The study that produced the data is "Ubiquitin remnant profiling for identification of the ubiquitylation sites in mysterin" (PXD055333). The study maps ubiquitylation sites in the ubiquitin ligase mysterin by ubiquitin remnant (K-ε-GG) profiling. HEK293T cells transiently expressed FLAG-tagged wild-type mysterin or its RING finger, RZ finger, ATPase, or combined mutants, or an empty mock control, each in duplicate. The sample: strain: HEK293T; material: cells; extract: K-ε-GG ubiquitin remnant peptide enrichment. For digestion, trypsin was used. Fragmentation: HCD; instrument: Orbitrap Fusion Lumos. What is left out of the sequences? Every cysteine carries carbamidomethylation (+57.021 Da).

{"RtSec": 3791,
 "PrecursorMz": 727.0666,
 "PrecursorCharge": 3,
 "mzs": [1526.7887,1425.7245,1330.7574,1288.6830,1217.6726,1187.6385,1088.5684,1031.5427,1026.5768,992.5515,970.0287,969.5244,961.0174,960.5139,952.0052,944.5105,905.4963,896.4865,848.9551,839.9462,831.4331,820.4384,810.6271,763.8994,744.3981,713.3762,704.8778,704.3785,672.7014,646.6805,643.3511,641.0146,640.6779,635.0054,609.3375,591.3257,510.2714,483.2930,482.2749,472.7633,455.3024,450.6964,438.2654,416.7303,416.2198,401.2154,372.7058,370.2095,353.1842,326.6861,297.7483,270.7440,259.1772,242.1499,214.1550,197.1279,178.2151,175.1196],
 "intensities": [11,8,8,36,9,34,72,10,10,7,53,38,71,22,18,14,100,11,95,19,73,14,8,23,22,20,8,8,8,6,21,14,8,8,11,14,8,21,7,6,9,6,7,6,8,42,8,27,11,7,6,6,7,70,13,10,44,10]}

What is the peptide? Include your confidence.
GAIQLGITHTVGSLSTK(gg)PER
Certainty: firm, 99%

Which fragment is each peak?
y1 at 175.1196, y3 at 401.2154, y4 at 643.3511, y5 at 744.3981, y5²⁺ at 372.7058, y6 at 831.4331, y6²⁺ at 416.2198, y7 at 944.5105, y7²⁺ at 472.7633, y8 at 1031.5427, y9 at 1088.5684, y10 at 1187.6385, y11 at 1288.6830, y12²⁺ at 713.3762, y13 at 1526.7887, y13²⁺ at 763.8994, y14²⁺ at 820.4384, y15²⁺ at 848.9551, y16²⁺ at 905.4963, y17²⁺ at 969.5244, y17³⁺ at 646.6805, b3 at 242.1499, b4 at 370.2095, b5 at 483.2930, b10 at 992.5515, y12-H2O²⁺ at 704.3785, y15-H2O²⁺ at 839.9462, y16-H2O²⁺ at 896.4865, y17-H2O²⁺ at 960.5139, y17-NH3²⁺ at 961.0174, b4-NH3 at 353.1842, b13-H2O at 1217.6726, b13-H2O²⁺ at 609.3375, b14-H2O at 1330.7574, a3 at 214.1550, y12-H2O²⁺+i at 704.8778, y17²⁺+i at 970.0287